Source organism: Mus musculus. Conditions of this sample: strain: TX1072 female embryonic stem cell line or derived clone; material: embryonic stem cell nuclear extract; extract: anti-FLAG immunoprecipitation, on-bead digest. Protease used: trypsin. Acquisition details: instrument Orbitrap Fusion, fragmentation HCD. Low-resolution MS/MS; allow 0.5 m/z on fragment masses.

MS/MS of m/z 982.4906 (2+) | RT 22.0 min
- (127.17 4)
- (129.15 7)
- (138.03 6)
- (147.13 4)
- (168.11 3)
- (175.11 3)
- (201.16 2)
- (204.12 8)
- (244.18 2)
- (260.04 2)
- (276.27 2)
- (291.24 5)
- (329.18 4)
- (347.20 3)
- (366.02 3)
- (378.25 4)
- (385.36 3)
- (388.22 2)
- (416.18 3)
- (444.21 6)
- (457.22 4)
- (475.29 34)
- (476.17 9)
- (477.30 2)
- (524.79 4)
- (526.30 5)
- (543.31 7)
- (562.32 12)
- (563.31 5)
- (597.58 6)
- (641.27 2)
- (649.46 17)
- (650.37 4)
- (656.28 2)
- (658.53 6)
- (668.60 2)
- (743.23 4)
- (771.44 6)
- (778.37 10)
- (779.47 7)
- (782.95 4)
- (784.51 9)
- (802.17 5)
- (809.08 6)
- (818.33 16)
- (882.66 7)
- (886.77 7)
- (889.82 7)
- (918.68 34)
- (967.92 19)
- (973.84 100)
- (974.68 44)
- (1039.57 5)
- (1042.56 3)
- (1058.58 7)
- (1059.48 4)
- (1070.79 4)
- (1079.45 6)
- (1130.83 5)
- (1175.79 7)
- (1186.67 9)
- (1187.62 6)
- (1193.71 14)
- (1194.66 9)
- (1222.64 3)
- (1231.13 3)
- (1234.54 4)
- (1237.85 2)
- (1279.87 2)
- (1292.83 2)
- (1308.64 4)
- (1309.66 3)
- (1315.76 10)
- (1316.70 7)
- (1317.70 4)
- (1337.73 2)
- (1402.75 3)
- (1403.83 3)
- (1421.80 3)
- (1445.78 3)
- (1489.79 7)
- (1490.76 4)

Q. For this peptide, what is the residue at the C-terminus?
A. Residue: lysine (K).

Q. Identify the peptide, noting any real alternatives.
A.
1. LSENVIDRMKESSPSGSK	99%

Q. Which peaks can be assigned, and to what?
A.
129.15: y1-H2O
147.13: y1
201.16: b2
291.24: y3
378.25: y4
416.18: a4
444.21: b4
457.22: y5-H2O
475.29: y5
476.17: y5 M+1
526.30: b5-NH3
543.31: b5
562.32: y6
563.31: y6 M+1
649.46: y7
650.37: y7 M+1
656.28: b6
771.44: b7
778.37: y8
818.33: y15^2
882.66: y16^2
973.84: precursor-H2O^2
1058.58: b9
1059.48: b9 M+1
1186.67: b10
1187.62: b10 M+1
1193.71: y11
1194.66: y11 M+1
1308.64: y12
1309.66: y12 M+1
1315.76: b11
1316.70: b11 M+1
1402.75: b12
1403.83: y13-H2O
1421.80: y13
1489.79: b13
1490.76: b13 M+1